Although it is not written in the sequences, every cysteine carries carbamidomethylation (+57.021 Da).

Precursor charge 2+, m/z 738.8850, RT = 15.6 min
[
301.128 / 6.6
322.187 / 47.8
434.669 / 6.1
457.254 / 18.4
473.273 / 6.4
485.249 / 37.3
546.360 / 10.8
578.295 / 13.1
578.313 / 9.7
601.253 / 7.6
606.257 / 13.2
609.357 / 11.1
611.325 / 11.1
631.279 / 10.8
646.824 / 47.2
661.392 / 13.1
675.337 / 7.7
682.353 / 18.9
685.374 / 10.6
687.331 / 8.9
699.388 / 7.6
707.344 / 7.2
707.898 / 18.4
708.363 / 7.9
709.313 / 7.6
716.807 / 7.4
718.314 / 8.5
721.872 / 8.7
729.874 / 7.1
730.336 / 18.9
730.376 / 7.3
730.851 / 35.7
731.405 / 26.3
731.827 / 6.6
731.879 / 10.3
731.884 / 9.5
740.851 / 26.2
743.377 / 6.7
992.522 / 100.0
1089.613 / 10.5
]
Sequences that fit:
  LAHYPHNENIIR | 90%
Modifications: none
Elemental formula: C66H101N21O18
Calculated monoisotopic mass: 1475.7633 Da
Mass error: -5.3 ppm
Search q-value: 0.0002
Precursor neutral mass: 1475.755 Da
Order not shown by the fragments: L1-A2, P5-R12
Fragment ions:
[
301.128 / 6.6 internal HY
322.187 / 47.8 b3+
434.669 / 6.1 ?
457.254 / 18.4 a4+
473.273 / 6.4 ?
485.249 / 37.3 b4+
546.360 / 10.8 ?
578.295 / 13.1 y9++
578.313 / 9.7 ?
601.253 / 7.6 ?
606.257 / 13.2 ?
609.357 / 11.1 ?
611.325 / 11.1 ?
631.279 / 10.8 ?
646.824 / 47.2 y10++
661.392 / 13.1 ?
675.337 / 7.7 ?
682.353 / 18.9 ?
685.374 / 10.6 ?
687.331 / 8.9 ?
699.388 / 7.6 ?
707.344 / 7.2 ?
707.898 / 18.4 ?
708.363 / 7.9 ?
709.313 / 7.6 ?
716.807 / 7.4 ?
718.314 / 8.5 ?
721.872 / 8.7 ?
729.874 / 7.1 p-H2O++
730.336 / 18.9 ?
730.376 / 7.3 p-NH3++
730.851 / 35.7 ?
731.405 / 26.3 ?
731.827 / 6.6 ?
731.879 / 10.3 ?
731.884 / 9.5 ?
740.851 / 26.2 ?
743.377 / 6.7 ?
992.522 / 100.0 y8+
1089.613 / 10.5 ?
]

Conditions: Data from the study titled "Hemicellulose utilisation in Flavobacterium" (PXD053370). In terms of species, the sample is from Flavobacterium sp. F52. Recorded for this sample: strain: DSM2064 (UW101); material: whole cells; medium: minimal A medium with glucose. Enzymatic digestion was performed using trypsin. Instrument | Orbitrap Fusion.